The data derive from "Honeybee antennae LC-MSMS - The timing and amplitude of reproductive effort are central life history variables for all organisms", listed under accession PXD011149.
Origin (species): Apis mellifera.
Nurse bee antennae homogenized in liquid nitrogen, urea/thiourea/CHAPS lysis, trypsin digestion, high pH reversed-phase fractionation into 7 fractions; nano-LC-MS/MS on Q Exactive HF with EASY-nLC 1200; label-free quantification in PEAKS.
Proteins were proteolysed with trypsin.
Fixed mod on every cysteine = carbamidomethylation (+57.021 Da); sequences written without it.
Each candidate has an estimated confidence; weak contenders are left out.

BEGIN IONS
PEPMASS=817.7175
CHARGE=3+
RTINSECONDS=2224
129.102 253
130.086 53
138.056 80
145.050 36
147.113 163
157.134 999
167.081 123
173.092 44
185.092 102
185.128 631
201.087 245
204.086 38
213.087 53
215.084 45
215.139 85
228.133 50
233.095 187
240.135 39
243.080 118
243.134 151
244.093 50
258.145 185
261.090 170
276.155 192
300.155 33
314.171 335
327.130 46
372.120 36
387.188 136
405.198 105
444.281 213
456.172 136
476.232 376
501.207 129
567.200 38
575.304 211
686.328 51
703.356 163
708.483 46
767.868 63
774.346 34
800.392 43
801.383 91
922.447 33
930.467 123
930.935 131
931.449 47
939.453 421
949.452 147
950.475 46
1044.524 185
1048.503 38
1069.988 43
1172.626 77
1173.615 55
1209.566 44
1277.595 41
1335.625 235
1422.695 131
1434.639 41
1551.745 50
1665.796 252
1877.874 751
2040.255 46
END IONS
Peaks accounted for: 147.113 is y1+ +K, 276.155 is y2+ +E, 405.198 is y3+ +E, 476.232 is y4+ +A, 575.304 is y5+ +V, 703.356 is y6+ +Q, 1044.524 is y9+ +NNL, 1172.626 is y10+ +K, 1422.695 is y12+ +SY, 1551.745 is y13+ +E, 1665.796 is y14+ +N, 1877.874 is y16+ +PD, 939.453 is y16++, 185.128 is b2+ +AL, 314.171 is b3+ +E, 129.102 is y1-H2O+, 130.086 is y1-NH3+, 258.145 is y2-H2O+, 387.188 is y3-H2O+, 686.328 is y6-NH3+, 767.868 is y13-NH3++, 930.935 is y16-NH3++, 157.134 is a2+, 173.092 is internal-AE-CO, 185.092 is internal-PD-CO, 201.087 is internal-AE, 213.087 is internal-PD, 215.139 is internal-LE-CO, 228.133 is internal-NL, 233.095 is internal-EM-CO, 243.080 is internal-EM-H2O, 243.134 is internal-LE, 244.093 is internal-NE, 261.090 is internal-EM, 300.155 is internal-VAE, 327.130 is internal-PDN, 456.172 is internal-EPDN
Rank 1: ALEMEPDNESYKNNLQVAEEK
Est. probability: 99%
Not ruled out: none found
Monoisotopic mass: 2450.1271 Da; Precursor mass error: +1.4 ppm; Bond coverage: 14 of 20; From protein: Small glutamine-rich tetratricopeptide repeat-containing protein alpha isoform X1 (409909, A0A7M7IGU7); Measured neutral mass: 2450.131 Da; Order taken from the database: A1-L2, M4-E5, P6-D7, S10-Y11, N13-L15